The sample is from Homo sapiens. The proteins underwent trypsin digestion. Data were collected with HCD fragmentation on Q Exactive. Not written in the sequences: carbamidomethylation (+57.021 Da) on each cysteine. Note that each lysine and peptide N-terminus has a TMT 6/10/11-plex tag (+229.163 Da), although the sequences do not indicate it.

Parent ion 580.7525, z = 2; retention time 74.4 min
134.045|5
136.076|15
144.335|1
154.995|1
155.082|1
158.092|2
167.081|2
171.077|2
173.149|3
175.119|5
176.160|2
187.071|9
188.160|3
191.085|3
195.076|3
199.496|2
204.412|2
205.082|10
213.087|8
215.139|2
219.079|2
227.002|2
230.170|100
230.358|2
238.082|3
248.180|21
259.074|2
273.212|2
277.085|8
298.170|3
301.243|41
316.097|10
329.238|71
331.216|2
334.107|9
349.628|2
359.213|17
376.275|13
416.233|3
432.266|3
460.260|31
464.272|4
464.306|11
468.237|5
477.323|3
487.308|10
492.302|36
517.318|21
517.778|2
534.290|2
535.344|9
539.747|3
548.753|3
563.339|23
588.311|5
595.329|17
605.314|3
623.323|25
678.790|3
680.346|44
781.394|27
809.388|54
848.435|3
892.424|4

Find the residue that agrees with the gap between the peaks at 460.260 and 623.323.
Between the peaks lies a gap of 163.063, matching tyrosine (Y), for which the residue mass is 163.063.

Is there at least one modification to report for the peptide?
Yes. Modification entry: oxidation on M6.

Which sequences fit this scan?
ETYGEM[Oxidation]AD (confidence 99%)

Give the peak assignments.
- y1, 134.045
- y2, 205.082
- b1, 359.213
- b2, 460.260
- b3, 623.323
- b4, 680.346
- b5, 809.388
- y2-H2O, 187.071
- y3-H2O, 334.107
- b3-H2O, 605.314
- b6-CH4SO, 892.424
- a1, 331.216
- a2, 432.266
- a3, 595.329
- a5, 781.394
- precursor-CH4SO++, 548.753
- Imm-Y, 136.076
- tag ion, 230.170